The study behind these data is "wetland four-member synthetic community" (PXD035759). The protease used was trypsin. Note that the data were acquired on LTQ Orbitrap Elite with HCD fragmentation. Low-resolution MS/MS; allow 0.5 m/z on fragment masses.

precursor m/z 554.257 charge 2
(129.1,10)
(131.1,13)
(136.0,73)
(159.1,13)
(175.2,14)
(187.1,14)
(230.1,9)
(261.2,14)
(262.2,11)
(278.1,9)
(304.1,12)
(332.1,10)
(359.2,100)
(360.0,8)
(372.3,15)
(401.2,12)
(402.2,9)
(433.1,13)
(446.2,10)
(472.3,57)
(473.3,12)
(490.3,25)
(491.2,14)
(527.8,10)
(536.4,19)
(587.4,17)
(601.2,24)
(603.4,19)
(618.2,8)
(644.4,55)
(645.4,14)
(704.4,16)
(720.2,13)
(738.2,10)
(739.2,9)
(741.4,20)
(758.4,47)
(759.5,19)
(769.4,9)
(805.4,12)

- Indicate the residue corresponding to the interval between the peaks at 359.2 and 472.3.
  Observed difference: 113.1. Matching residue: leucine or isoleucine (L/I). Residue mass: 113.1.

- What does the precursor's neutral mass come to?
  1106.499 Da, calculated as (m/z − 1.00728) × 2.

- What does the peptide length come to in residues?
  Residues: 10.

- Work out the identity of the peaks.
  136.0 = Imm-Y | 159.1 = a2 | 175.2 = y1 | 187.1 = b2 | 262.2 = y2 | 332.1 = b3-H2O | 359.2 = y3 | 360.0 = y3 iso1 | 446.2 = b4-H2O | 472.3 = y4 | 473.3 = y4 iso1 | 587.4 = y5 | 618.2 = b6-H2O | 644.4 = y6 | 645.4 = y6 iso1 | 741.4 = y7-NH3 | 758.4 = y7 | 759.5 = y7 iso1

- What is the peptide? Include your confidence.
  EGYNGDLPSR (confident, 99%)

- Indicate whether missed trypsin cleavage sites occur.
  No.